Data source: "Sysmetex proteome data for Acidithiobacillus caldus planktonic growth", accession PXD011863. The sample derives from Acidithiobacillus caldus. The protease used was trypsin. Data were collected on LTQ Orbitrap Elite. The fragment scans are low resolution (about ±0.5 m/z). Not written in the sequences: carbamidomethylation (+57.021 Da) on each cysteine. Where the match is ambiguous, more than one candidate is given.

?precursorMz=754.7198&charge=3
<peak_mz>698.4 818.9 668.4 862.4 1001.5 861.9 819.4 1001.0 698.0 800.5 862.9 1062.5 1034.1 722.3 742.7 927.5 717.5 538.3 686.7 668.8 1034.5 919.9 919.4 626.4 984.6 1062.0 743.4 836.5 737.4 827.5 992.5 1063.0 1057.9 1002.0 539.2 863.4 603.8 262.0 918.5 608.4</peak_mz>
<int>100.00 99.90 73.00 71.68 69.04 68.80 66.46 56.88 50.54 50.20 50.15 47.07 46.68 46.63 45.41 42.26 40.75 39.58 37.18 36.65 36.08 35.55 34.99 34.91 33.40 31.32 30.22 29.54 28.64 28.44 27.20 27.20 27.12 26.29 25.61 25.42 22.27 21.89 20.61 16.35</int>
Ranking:
* QRLLDSVDEQFRALEAESR, probability 0.90
Modifications: none | Mass error: -1.1 ppm | Backbone bonds with an ion: 5 of 18 | Protein: Pilus assembly protein FimV (BAE27_00580, A0A1E7YR21) | Position in protein: 709-727 | Protein's organism: Acidithiobacillus caldus
Assigned peaks: 262.0 -> y2, 603.8 -> y10 2+, 608.4 -> b5-H2O, 626.4 -> b5, 668.4 -> y11 2+, 818.9 -> y14 2+, 827.5 -> b14-H2O 2+, 836.5 -> b14 2+, 927.5 -> b8, 992.5 -> b17-NH3 2+ or b17-H2O 2+, 1001.5 -> b17 2+